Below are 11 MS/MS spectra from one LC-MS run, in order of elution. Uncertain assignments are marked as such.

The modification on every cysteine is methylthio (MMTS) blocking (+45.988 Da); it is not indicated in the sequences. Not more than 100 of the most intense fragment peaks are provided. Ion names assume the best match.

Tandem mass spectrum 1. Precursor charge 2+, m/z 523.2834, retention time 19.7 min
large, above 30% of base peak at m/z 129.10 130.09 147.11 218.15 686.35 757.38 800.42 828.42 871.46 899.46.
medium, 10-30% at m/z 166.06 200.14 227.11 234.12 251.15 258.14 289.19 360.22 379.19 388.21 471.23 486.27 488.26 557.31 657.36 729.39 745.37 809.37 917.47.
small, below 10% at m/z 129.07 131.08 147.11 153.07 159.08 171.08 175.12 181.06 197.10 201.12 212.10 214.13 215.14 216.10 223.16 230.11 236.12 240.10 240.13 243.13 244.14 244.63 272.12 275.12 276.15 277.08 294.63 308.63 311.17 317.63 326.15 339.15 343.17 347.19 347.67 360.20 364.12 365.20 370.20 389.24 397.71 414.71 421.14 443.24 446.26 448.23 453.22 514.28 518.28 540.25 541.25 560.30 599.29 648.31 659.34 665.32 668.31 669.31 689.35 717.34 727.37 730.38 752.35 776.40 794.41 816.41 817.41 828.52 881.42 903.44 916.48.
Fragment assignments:
147.11: y1 +K
218.15: y2 +A
289.19: y3 +A
360.22: y4 +A
560.30: y6 +AE
689.35: y7 +E
244.14: b2 +SR
486.27: b4 +LE
557.31: b5 +A
686.35: b6 +E
757.38: b7 +A
379.19: b7 2+
828.42: b8 +A
414.71: b8 2+
899.46: b9 +A
129.10: y1-H2O
130.09: y1-NH3
200.14: y2-H2O
201.12: y2-NH3
227.11: b2-NH3
729.39: a7
800.42: a8
871.46: a9
514.28: precursor-H2O 2+
215.14: int. LE-CO
243.13: int. LE
272.12: int. AEA
Likeliest peptide: SRLEAEAAAK, probability 99%
Chemical formula: C43H76N14O16
Probably mixed in: GREQQSAGSM(ox)ELEK/3 at m/z 522.58, with b2 214.13, y2 276.15, b3 343.17, y3 389.24, b4 471.23, y4 518.28, b5 599.29, y5 665.32, y6 752.35, y7 809.37

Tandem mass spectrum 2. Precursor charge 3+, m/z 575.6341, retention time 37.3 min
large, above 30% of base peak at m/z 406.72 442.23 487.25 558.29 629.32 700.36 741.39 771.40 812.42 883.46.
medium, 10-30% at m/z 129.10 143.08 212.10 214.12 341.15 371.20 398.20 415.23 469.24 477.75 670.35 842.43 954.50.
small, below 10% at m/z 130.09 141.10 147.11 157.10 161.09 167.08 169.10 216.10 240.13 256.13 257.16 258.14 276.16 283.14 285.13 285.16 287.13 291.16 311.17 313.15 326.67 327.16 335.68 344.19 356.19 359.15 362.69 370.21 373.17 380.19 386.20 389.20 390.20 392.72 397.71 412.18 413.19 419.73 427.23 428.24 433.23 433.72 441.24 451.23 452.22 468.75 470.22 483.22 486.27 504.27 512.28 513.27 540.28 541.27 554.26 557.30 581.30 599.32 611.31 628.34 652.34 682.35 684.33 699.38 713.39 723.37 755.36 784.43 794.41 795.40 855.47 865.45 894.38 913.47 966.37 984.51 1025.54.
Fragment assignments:
147.11: y1 +K
276.16: y2 +E
390.20: y3 +N
487.25: y4 +P
558.29: y5 +A
629.32: y6 +A
700.36: y7 +A
771.40: y8 +A
386.20: y8 2+
842.43: y9 +A
913.47: y10 +A
984.51: y11 +A
344.19: b3 +KSQ
415.23: b4 +A
512.28: b5 +P
599.32: b6 +S
670.35: b7 +A
335.68: b7 2+
741.39: b8 +A
371.20: b8 2+
812.42: b9 +A
406.72: b9 2+
883.46: b10 +A
442.23: b10 2+
954.50: b11 +A
477.75: b11 2+
1025.54: b12 +A
513.27: b12 2+
129.10: y1-H2O
130.09: y1-NH3
258.14: y2-H2O
373.17: y3-NH3
469.24: y4-H2O
470.22: y4-NH3
540.28: y5-H2O
611.31: y6-H2O
682.35: y7-H2O
327.16: b3-NH3
398.20: b4-NH3
581.30: b6-H2O
291.16: b6-H2O 2+
652.34: b7-H2O
326.67: b7-H2O 2+
723.37: b8-H2O
362.69: b8-NH3 2+
794.41: b9-H2O
795.40: b9-NH3
397.71: b9-H2O 2+
865.45: b10-H2O
433.23: b10-H2O 2+
433.72: b10-NH3 2+
468.75: b11-H2O 2+
504.27: b12-H2O 2+
713.39: a8
784.43: a9
855.47: a10
141.10: int. AP-CO
143.08: int. AA
169.10: int. AP
212.10: int. PN
214.12: int. AAA
216.10: int. SQ
240.13: int. AAP
256.13: int. APS
283.14: int. APN
285.16: int. AAAA
287.13: int. SQA
311.17: int. AAAP
341.15: int. PNE
412.18: int. APNE
Likeliest peptide: KSQAPSAAAAAAAAAPNEK, probability 99%
Chemical formula: C72H121N23O26

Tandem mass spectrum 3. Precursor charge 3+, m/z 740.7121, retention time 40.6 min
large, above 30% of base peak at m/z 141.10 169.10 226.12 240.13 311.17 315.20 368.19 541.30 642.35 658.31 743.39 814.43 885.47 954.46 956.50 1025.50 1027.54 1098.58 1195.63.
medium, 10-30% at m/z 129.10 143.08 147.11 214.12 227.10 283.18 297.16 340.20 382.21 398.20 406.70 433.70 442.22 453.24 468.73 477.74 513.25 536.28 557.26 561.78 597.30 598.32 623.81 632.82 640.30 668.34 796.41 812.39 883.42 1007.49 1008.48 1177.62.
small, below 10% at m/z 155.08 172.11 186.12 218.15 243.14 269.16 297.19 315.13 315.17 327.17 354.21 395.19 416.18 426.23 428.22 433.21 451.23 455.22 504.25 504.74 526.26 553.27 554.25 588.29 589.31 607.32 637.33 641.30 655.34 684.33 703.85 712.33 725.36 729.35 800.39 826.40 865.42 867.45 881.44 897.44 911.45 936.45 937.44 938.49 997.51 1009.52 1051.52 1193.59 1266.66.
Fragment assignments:
147.11: y1 +K
218.15: y2 +A
315.20: y3 +P
541.30: y5 +PE
642.35: y6 +T
743.39: y7 +T
814.43: y8 +A
885.47: y9 +A
956.50: y10 +A
1027.54: y11 +A
1098.58: y12 +A
1195.63: y13 +P
598.32: y13 2+
1266.66: y14 +A
243.14: b2 +NK
557.26: b5 +DAQ
658.31: b6 +T
812.39: b8 +PG
406.70: b8 2+
883.42: b9 +A
442.22: b9 2+
954.46: b10 +A
477.74: b10 2+
1025.50: b11 +A
513.25: b11 2+
561.78: b12 2+ +P
1193.59: b13 +A
597.30: b13 2+
632.82: b14 2+ +A
668.34: b15 2+ +A
703.85: b16 2+ +A
129.10: y1-H2O
297.19: y3-H2O
426.23: y4-H2O
796.41: y8-H2O
867.45: y9-H2O
938.49: y10-H2O
1009.52: y11-H2O
1177.62: y13-H2O
589.31: y13-H2O 2+
226.12: b2-NH3
640.30: b6-H2O
865.42: b9-H2O
433.21: b9-H2O 2+
433.70: b9-NH3 2+
936.45: b10-H2O
937.44: b10-NH3
468.73: b10-H2O 2+
1007.49: b11-H2O
1008.48: b11-NH3
504.25: b11-H2O 2+
504.74: b11-NH3 2+
553.27: b12-NH3 2+
588.29: b13-H2O 2+
623.81: b14-H2O 2+
997.51: a11
141.10: int. AP-CO
143.08: int. AA
155.08: int. PG
169.10: int. AP
214.12: int. AAA
227.10: int. PE
240.13: int. AAP
297.16: int. PGAA
311.17: int. AAAP
315.13: int. DAQ
315.17: int. KDA
327.17: int. QTP
368.19: int. PGAAA
382.21: int. PAAAA
395.19: int. PEPA
398.20: int. AQTP
416.18: int. DAQT
453.24: int. PAAAAA
Likeliest peptide: NKDAQTPGAAAPAAAAATTPEPAK, probability 99%
Chemical formula: C94H154N28O34

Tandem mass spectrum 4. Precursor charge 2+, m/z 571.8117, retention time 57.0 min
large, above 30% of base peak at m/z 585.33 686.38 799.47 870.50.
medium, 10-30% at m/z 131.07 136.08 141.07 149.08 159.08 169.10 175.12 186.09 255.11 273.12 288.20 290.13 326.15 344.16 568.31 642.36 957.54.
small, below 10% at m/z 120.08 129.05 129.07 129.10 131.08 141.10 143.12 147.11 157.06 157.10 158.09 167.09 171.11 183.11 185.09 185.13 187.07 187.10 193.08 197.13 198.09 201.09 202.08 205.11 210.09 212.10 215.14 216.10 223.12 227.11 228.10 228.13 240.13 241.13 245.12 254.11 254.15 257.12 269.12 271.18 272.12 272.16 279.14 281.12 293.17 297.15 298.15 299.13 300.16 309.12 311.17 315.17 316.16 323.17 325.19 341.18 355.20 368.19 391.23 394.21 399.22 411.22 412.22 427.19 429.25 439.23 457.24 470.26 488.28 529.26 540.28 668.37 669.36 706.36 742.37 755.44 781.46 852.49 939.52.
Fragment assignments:
175.12: y1 +R
288.20: y2 +L
488.28: y4 +AE
585.33: y5 +P
686.38: y6 +T
799.47: y7 +L
870.50: y8 +A
957.54: y9 +S
186.09: b3 +GGA
273.12: b4 +S
344.16: b5 +A
457.24: b6 +L
271.18: y2-NH3
568.31: y5-NH3
668.37: y6-H2O
669.36: y6-NH3
781.46: y7-H2O
391.23: y7-H2O 2+
852.49: y8-H2O
939.52: y9-H2O
255.11: b4-H2O
326.15: b5-H2O
439.23: b6-H2O
540.28: b7-H2O
158.09: a3
245.12: a4
316.16: a5
429.25: a6
129.07: int. GA
131.08: int. AS-CO
141.07: int. AS-H2O
141.10: int. PA-CO
159.08: int. AS
169.10: int. PA
185.13: int. AL
197.13: int. LT-H2O
198.09: int. GAS-H2O
201.09: int. AE
215.14: int. LT
216.10: int. GAS
254.15: int. SAL-H2O
272.16: int. SAL
411.22: int. PAEL
Likeliest peptide: GGASALTPAELR, probability 99%
Chemical formula: C48H83N15O17

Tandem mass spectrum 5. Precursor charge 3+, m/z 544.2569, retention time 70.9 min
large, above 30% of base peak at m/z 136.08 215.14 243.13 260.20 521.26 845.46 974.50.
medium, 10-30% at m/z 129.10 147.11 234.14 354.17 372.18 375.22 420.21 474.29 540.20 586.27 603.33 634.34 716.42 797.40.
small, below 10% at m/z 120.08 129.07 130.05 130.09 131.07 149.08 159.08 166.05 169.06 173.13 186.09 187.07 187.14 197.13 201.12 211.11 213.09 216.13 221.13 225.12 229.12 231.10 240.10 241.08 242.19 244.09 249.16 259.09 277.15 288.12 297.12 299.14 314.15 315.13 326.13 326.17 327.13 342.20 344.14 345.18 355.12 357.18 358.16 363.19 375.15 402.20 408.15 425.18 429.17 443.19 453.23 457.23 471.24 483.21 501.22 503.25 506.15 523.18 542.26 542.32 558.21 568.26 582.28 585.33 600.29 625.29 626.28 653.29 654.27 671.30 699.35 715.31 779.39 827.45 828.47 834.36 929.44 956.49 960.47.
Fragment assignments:
147.11: y1 +K
234.14: y2 +S
363.19: y3 +E
420.21: y4 +G
521.26: y5 +T
634.34: y6 +I
797.40: y7 +Y
960.47: y8 +Y
187.07: b2 +EG
315.13: b3 +Q
443.19: b4 +Q
558.21: b5 +D
671.30: b6 +I
834.36: b7 +Y
129.10: y1-H2O
130.09: y1-NH3
216.13: y2-H2O
345.18: y3-H2O
402.20: y4-H2O
503.25: y5-H2O
779.39: y7-H2O
169.06: b2-H2O
297.12: b3-H2O
425.18: b4-H2O
540.20: b5-H2O
653.29: b6-H2O
654.27: b6-NH3
159.08: a2
288.12: int. TGE
314.15: int. GQQ
357.18: int. QDI
375.15: int. TGES
429.17: int. GQQD
136.08: Y immonium
Likeliest peptide: EGQQDIYYITGESK, probability 99%
Chemical formula: C71H107N17O27
Probably mixed in: IEELEVDIK/2 at m/z 544.30, with b2 243.13, y2 260.20, b3 372.18, y3 375.22, y4 474.29, y5 603.33, y6 716.42, y7 845.46, y8 974.50

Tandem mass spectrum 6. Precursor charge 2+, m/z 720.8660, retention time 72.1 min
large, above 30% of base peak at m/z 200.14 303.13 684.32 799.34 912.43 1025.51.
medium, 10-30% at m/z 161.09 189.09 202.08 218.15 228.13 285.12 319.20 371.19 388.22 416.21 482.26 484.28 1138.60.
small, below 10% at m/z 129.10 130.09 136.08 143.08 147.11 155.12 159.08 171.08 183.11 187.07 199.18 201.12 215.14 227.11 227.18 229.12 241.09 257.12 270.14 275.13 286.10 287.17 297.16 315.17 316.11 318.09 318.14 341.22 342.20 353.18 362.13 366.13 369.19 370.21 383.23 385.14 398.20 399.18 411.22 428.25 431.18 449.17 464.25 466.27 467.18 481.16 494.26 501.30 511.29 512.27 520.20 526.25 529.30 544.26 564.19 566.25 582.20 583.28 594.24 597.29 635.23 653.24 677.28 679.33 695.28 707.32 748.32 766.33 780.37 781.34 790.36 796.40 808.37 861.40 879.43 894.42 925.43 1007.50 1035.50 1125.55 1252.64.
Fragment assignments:
147.11: y1 +K
218.15: y2 +A
319.20: y3 +T
482.26: y4 +Y
597.29: y5 +D
684.32: y6 +S
799.34: y7 +D
912.43: y8 +L
1025.51: y9 +L
1138.60: y10 +I
1252.64: y11 +N
189.09: b2 +TS
303.13: b3 +N
416.21: b4 +I
529.30: b5 +L
129.10: y1-H2O
130.09: y1-NH3
200.14: y2-H2O
201.12: y2-NH3
464.25: y4-H2O
781.34: y7-H2O
894.42: y8-H2O
1007.50: y9-H2O
171.08: b2-H2O
285.12: b3-H2O
286.10: b3-NH3
398.20: b4-H2O
399.18: b4-NH3
511.29: b5-H2O
512.27: b5-NH3
161.09: a2
275.13: a3
388.22: a4
501.30: a5
199.18: int. IL-CO
202.08: int. SN
227.18: int. IL
228.13: int. NI
229.12: int. LD
297.16: int. SNI-H2O
315.17: int. SNI
318.09: int. DSD
341.22: int. NIL
342.20: int. LLD
366.13: int. SDY
428.25: int. SNIL
431.18: int. LDSD
467.18: int. SDYT
481.16: int. DSDY
136.08: Y immonium
Likeliest peptide: TSNILLDSDYTAK, probability 99%
Chemical formula: C62H101N15O24

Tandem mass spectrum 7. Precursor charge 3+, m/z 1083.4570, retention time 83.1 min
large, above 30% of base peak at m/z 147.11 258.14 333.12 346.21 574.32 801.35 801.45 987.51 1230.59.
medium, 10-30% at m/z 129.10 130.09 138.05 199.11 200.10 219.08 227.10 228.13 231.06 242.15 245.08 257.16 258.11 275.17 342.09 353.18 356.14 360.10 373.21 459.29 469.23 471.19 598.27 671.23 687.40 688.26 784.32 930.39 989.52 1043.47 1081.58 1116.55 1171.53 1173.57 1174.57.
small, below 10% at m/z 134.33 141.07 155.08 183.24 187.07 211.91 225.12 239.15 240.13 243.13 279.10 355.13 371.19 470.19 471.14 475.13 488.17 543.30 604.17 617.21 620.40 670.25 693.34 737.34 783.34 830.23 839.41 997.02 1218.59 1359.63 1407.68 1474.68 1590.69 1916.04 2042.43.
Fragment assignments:
147.11: y1 +K
275.17: y2 +Q
346.21: y3 +A
459.29: y4 +I
574.32: y5 +D
687.40: y6 +L
801.45: y7 +N
987.51: y9 +GE
1116.55: y10 +E
1173.57: y11 +G
1230.59: y12 +G
1359.63: y13 +E
219.08: b2 +AM(ox)
333.12: b3 +N
688.26: b6 +PEE
801.35: b7 +I
930.39: b8 +E
1043.47: b9 +L
1171.53: b10 +Q
129.10: y1-H2O
130.09: y1-NH3
257.16: y2-H2O
258.14: y2-NH3
155.08: b2-CH4SO
670.25: b6-H2O
671.23: b6-NH3
737.34: b7-CH4SO
784.32: b7-NH3
187.07: int. EG
199.11: int. PE-CO
200.10: int. AQ
225.12: int. EI-H2O
227.10: int. PE
228.13: int. NL
231.06: int. DD
242.15: int. LQ
243.13: int. EI
245.08: int. ED
258.11: int. QE
342.09: int. EDD-H2O
353.18: int. ELQ-H2O
356.14: int. PEE
360.10: int. EDD
371.19: int. ELQ
469.23: int. PEEI
470.19: int. NPEE
475.13: int. DDED
598.27: int. PEEIE
1174.57: y11 isotope
Likeliest peptide: AM(ox)NPEEIELQEDDEDDEGGEGENLDIAQK, probability 99%
Chemical formula: C130H202N34O61S

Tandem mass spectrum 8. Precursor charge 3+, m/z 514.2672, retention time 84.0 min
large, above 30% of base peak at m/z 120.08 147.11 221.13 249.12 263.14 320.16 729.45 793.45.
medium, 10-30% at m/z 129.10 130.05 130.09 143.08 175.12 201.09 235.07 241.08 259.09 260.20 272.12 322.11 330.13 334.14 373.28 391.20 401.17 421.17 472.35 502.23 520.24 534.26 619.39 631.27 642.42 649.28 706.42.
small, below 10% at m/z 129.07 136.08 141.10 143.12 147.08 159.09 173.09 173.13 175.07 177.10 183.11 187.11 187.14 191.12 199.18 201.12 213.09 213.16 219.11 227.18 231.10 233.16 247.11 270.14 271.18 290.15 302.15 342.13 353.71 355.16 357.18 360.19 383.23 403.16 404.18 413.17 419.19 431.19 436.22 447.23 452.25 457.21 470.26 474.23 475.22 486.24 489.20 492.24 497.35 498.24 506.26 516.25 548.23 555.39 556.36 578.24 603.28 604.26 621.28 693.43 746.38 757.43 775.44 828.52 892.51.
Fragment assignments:
147.11: y1 +K
260.20: y2 +I
373.28: y3 +L
187.14: y3 2+
472.35: y4 +V
619.39: y5 +M(ox)
706.42: y6 +S
353.71: y6 2+
793.45: y7 +S
892.51: y8 +V
249.12: b2 +TF
320.16: b3 +A
391.20: b4 +A
520.24: b5 +E
649.28: b6 +E
129.10: y1-H2O
130.09: y1-NH3
555.39: y5-CH4SO
642.42: y6-CH4SO
729.45: y7-CH4SO
775.44: y7-H2O
828.52: y8-CH4SO
302.15: b3-H2O
502.23: b5-H2O
631.27: b6-H2O
221.13: a2
492.24: a5
621.28: a6
143.08: int. AA
147.08: int. SS-CO
173.09: int. AE-CO
175.07: int. SS
187.11: int. VS
191.12: int. FA-CO
199.18: int. LI-CO
201.09: int. AE
213.16: int. VL
219.11: int. FA
227.18: int. LI
231.10: int. EE-CO
235.07: int. SM(ox)
241.08: int. EE-H2O
247.11: int. M(ox)V
259.09: int. EE
272.12: int. AAE
290.15: int. FAA
322.11: int. SSM(ox)
330.13: int. AEE
334.14: int. SM(ox)V
360.19: int. M(ox)VL
401.17: int. AAEE
419.19: int. FAAE
421.17: int. VSSM(ox)
447.23: int. SM(ox)VL
120.08: F immonium
Likeliest peptide: TFAAEEVSSM(ox)VLIK, probability 99%
Chemical formula: C68H113N15O23S

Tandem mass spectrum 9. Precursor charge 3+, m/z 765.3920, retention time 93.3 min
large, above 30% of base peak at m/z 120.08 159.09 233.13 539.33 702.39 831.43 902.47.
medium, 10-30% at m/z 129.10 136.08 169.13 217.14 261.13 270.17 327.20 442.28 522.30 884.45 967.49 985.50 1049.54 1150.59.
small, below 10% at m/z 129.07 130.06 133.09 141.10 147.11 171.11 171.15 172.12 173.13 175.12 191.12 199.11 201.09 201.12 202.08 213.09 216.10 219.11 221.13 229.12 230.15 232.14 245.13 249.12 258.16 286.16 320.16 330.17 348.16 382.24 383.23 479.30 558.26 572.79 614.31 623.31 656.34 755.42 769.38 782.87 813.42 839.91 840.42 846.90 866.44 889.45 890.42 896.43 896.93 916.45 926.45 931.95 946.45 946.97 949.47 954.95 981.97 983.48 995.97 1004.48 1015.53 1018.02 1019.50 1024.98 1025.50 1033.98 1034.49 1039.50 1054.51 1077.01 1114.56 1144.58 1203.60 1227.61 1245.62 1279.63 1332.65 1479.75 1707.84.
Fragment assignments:
175.12: y1 +R
232.14: y2 +G
442.28: y4 +PL
539.33: y5 +P
270.17: y5 2+
702.39: y6 +Y
831.43: y7 +E
902.47: y8 +A
1049.54: y9 +F
1150.59: y10 +T
1279.63: y11 +E
1479.75: y13 +TV
1707.84: y15 +PM
261.13: b2 +M(ox)I
916.45: b8
1015.53: b9 +V
1144.58: b10 +E
572.79: b10 2+
1245.62: b11 +T
623.31: b11 2+
522.30: y5-NH3
813.42: y7-H2O
884.45: y8-H2O
1227.61: b11-H2O
614.31: b11-H2O 2+
233.13: a2
171.11: int. LG
173.13: int. TV-CO
191.12: int. FA-CO
199.11: int. PT
201.09: int. AE
201.12: int. TV
219.11: int. FA
221.13: int. TF-CO
229.12: int. VE
230.15: int. TK
249.12: int. TF
320.16: int. TFA
327.20: int. PTK
330.17: int. TVE
348.16: int. FAE
558.26: int. PMTVE
656.34: int. PTKPMT
120.08: F immonium
136.08: Y immonium
Likeliest peptide: M(ox)IPTKPMTVETFAEYPPLGR, probability 65%; or MIPTKPM(ox)TVETFAEYPPLGR, probability 30%
The peaks do not settle the modification site.

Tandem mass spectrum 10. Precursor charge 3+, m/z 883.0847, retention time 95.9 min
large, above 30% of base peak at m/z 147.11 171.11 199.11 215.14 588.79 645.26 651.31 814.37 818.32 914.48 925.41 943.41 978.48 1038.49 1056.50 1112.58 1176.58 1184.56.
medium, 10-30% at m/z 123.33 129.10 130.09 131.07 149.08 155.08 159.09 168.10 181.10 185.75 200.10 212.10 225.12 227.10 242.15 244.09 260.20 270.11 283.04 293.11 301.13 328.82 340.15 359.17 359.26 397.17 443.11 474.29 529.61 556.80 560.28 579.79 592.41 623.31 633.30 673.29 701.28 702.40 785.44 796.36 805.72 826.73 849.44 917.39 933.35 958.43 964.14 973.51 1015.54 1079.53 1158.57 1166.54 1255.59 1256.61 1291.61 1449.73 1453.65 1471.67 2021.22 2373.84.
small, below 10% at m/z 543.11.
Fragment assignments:
147.11: y1 +K
260.20: y2 +I
359.26: y3 +V
474.29: y4 +D
702.40: y6 +DL
849.44: y7 +M(ox)
978.48: y8 +E
1079.53: y9 +T
1176.58: y10 +P
588.79: y10 2+
1291.61: y11 +D
651.31: b6
814.37: b7 +Y
943.41: b8 +E
1056.50: b9 +L
1184.56: b10 +Q
1255.59: b11 +A
1471.67: b13 +TD
129.10: y1-H2O
130.09: y1-NH3
785.44: y7-CH4SO
914.48: y8-CH4SO
1015.54: y9-CH4SO
1112.58: y10-CH4SO
1158.57: y10-H2O
556.80: y10-CH4SO 2+
579.79: y10-H2O 2+
225.12: b2-H2O
340.15: b3-H2O
397.17: b4-H2O
633.30: b6-H2O
925.41: b8-H2O
1038.49: b9-H2O
1166.54: b10-H2O
1453.65: b13-H2O
215.14: a2
623.31: a6
171.11: int. PT-CO
181.10: int. PT-H2O
199.11: int. PT
200.10: int. QA
242.15: int. LQ
293.11: int. YE
301.13: int. HY
Likeliest peptide: ELDGVHYELQATDPTEM(ox)DLDVIK, probability 99%
Chemical formula: C114H179N27O43S

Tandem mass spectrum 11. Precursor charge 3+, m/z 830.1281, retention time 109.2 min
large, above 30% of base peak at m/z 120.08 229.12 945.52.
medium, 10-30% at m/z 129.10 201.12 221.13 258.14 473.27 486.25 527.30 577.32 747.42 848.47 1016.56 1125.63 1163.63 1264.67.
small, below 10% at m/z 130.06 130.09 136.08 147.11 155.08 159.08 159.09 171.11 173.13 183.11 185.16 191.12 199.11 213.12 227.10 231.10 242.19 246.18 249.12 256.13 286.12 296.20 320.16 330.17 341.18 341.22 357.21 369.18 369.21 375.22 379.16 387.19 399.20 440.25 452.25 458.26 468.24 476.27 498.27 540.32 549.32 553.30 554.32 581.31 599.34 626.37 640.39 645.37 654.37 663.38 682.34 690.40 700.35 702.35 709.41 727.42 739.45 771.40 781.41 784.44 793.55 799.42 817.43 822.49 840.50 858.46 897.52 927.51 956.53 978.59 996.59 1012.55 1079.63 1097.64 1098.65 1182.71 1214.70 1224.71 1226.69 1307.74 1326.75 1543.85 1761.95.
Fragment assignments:
147.11: y1 +K
246.18: y2 +V
375.22: y3 +E
476.27: y4 +T
577.32: y5 +T
690.40: y6 +L
747.42: y7 +G
848.47: y8 +T
945.52: y9 +P
473.27: y9 2+
1016.56: y10 +A
1163.63: y11 +F
1264.67: y12 +T
1761.95: y17
229.12: b2 +VE
330.17: b3 +T
387.19: b4 +G
486.25: b5 +V
599.34: b6 +I
1012.55: b10
1125.63: b11 +L
1224.71: b12 +V
663.38: b13 2+ +T
1543.85: b15 +FA
956.53: b19 2+
129.10: y1-H2O
130.09: y1-NH3
357.21: y3-H2O
458.26: y4-H2O
927.51: y9-H2O
369.18: b4-H2O
468.24: b5-H2O
554.32: b11-H2O 2+
1307.74: b13-H2O
654.37: b13-H2O 2+
201.12: a2
1097.64: a11
155.08: int. PG
159.08: int. TG
171.11: int. GL
199.11: int. PT
221.13: int. TF-CO
231.10: int. ET
242.19: int. IK
249.12: int. TF
256.13: int. PTG
258.14: int. TGV
286.12: int. PGM
320.16: int. TFA
369.21: int. PTGL
399.20: int. PGML
498.27: int. PGMLV
120.08: F immonium
Likeliest peptide: VETGVIKPGMLVTFAPTGLTTEVK, probability 99%
Chemical formula: C113H190N26O34S

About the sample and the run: Sample organism: Marchantia polymorpha. Protein cleavage by trypsin. Spectra were acquired by HCD fragmentation; the instrument was Orbitrap Exploris 480.